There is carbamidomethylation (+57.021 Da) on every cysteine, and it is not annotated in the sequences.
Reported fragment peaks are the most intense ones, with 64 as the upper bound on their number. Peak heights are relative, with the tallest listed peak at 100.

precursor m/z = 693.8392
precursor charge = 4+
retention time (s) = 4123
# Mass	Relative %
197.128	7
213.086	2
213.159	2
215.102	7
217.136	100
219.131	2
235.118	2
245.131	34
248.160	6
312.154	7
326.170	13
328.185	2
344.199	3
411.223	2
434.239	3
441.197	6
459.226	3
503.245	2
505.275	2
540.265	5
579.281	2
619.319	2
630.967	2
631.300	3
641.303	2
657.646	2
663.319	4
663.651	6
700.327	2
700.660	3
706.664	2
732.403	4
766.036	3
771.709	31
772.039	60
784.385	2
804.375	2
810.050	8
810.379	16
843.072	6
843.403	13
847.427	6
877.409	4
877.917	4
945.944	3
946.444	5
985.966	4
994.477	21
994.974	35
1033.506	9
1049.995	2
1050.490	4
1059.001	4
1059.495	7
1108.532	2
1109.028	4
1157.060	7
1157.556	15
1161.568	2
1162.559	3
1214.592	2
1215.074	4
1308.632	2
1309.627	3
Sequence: MIVDPVEPHGEMKFQWDLNAWTK as its M+1 isotope (prob. 0.70) / MIVDPVEPHGEMKFQ[+0.9840]WDLNAWTK (prob. 0.15)
From protein: Transcription intermediary factor 1-beta (TRIM28, Q13263)
Taxon: Homo sapiens
Measured neutral mass: 2771.328 Da (M+1 peak)
Interpreted peaks, assuming the first: {"y(2)": 248.160, "y(3)": 434.239, "y(4)": 505.275, "y(5)": 619.319, "y(6)": 732.403, "y(7)": 847.427, "y(8)": 1033.506, "y(9)": 1161.568, "y(10)": 1308.632, "y(15) 2+": 945.944, "y(15) 3+": 630.967, "y(16) 2+": 994.477, "y(16) 3+": 663.319, "y(17) 2+": 1059.001, "y(18) 2+": 1108.532, "y(19) 2+": 1157.060, "y(19) 3+": 771.709, "y(20) 3+": 810.050, "y(21) 3+": 843.072, "b(2)": 245.131, "b(3)": 344.199, "b(4)": 459.226, "b(7)": 784.385, "y(16)-NH3 2+": 985.966, "y(17)-H2O 2+": 1049.995, "y(17)-NH3 2+": 1050.490, "a(2)": 217.136, "internal-PV": 197.128, "internal-DP": 213.086, "internal-IV": 213.159, "internal-VD": 215.102, "internal-PH": 235.118, "internal-VDP": 312.154, "internal-PVE": 326.170, "internal-IVD": 328.185, "internal-VDPV": 411.223, "internal-DPVE": 441.197, "y(15) 3+ isotope": 631.300, "y(16) 3+ isotope": 663.651, "y(19) 3+ isotope": 772.039, "y(20) 3+ isotope": 810.379, "y(21) 3+ isotope": 843.403, "y(15) 2+ isotope": 946.444, "y(16) 2+ isotope": 994.974, "y(17) 2+ isotope": 1059.495, "y(18) 2+ isotope": 1109.028, "y(19) 2+ isotope": 1157.556, "y(10) isotope": 1309.627}

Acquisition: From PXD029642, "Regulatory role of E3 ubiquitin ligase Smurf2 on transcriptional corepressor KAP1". Organism of origin: Homo sapiens. Sample conditions: strain: HEK293T; material: cells; genotype: FLAG-KAP1 overexpression. Protein digestion was performed with trypsin. Fragmentation was carried out by HCD, with Q Exactive as the instrument.